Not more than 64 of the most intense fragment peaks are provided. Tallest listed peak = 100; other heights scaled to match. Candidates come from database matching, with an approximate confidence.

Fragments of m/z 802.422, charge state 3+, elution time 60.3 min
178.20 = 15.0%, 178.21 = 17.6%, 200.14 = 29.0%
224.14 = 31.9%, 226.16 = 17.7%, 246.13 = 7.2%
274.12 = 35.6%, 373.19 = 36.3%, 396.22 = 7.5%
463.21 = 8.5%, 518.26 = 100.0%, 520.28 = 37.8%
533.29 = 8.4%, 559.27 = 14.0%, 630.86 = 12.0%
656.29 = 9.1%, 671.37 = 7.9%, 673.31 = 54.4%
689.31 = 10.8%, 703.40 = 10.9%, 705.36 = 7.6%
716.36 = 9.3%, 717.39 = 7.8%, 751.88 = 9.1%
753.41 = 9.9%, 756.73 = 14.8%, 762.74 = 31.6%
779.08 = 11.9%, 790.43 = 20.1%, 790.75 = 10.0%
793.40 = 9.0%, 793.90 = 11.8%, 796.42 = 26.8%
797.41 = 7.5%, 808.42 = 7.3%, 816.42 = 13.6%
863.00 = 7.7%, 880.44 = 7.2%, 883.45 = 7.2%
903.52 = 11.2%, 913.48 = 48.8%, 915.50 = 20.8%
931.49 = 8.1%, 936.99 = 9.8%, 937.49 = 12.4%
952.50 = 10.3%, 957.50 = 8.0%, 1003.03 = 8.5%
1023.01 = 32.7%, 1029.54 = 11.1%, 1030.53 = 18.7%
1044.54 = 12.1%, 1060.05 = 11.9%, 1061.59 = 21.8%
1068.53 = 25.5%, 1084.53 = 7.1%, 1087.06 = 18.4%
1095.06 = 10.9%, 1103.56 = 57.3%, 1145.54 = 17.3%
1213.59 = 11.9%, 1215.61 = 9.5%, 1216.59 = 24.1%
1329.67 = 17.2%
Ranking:
#1 AKSNTTNVVDDAKSALSGLGDKLT (99%)
Mods: none
Calculated mass: 2404.2445 Da
Explained intensity: 37%
Bond coverage: 17 of 23
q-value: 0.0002
Protein's organism: Physcomitrium patens
Precursor neutral mass: 2404.244 Da
Residues whose order the peaks leave open: A1-K2, T6-V8, G20-D21, L23-T24
Assigned peaks:
1103.56,y(22)^2+
1023.01,b(21)^2+
200.14,b(2)
796.42,parent-H2O^3+
1216.59,b(12)
1061.59,y(11)
915.50,b(9)
790.43,y(8)
1087.06,b(22)^2+
1145.54,b(11)
816.42,b(8)
937.49,b(19)^2+ M+1
630.86,y(13)^2+
1060.05,y(21)^2+
903.52,y(9)
1095.06,y(22)-NH3^2+
703.40,y(7)
952.50,y(19)^2+
936.99,b(19)^2+
716.36,b(14)^2+
751.88,b(15)^2+
1003.03,y(20)^2+
533.29,y(5)
808.42,b(16)^2+
880.44,b(18)^2+

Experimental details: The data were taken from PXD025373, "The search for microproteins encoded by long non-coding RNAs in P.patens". Organism of origin: Physcomitrium patens. Sample details: material: gametophore; extract: endogenous peptides. Sample preparation did not include digestion with a protease. Peptides were fragmented with HCD and the spectra were recorded on Q Exactive HF.